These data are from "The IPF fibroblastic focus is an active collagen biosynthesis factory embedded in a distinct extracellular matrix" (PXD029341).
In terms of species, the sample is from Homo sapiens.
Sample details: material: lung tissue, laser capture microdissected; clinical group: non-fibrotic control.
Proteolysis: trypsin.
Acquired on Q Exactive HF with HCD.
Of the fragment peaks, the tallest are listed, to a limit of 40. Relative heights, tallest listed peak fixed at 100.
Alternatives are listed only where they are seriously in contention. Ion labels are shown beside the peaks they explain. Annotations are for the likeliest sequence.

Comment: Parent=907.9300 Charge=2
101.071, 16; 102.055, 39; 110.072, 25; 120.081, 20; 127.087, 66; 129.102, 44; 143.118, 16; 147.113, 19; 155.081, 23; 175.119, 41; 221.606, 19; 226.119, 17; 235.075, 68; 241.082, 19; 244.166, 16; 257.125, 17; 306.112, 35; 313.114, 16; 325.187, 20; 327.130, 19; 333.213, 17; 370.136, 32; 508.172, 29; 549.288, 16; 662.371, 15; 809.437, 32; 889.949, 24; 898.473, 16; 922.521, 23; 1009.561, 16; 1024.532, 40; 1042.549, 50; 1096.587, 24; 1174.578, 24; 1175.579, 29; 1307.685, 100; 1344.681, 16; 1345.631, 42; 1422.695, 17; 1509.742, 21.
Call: no confident match